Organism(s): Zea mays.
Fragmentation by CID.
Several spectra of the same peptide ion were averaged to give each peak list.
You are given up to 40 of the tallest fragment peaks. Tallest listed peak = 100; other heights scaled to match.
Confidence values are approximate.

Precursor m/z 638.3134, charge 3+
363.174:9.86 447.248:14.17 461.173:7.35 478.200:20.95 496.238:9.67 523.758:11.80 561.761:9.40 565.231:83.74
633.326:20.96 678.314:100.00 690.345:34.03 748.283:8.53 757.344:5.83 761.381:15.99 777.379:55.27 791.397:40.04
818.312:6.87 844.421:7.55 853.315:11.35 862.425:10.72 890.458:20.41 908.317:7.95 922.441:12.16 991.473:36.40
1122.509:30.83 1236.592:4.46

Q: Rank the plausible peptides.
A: VEHPGIGATEMILSN[+0.9840]GMR (near certain, 99%)

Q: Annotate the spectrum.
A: 363.174 = y3; 461.173 = y4-NH3; 478.200 = y4; 496.238 = b10^2; 561.761 = b11^2; 565.231 = y5; 633.326 = b6; 678.314 = y6; 690.345 = b7; 761.381 = b8; 791.397 = y7; 844.421 = b9-H2O; 862.425 = b9; 922.441 = y8; 991.473 = b10; 1122.509 = b11

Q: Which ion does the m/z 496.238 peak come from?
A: The ion at m/z 496.238 is b10^2, corresponding to the first 10 residues (VEHPGIGATE), charge 2+.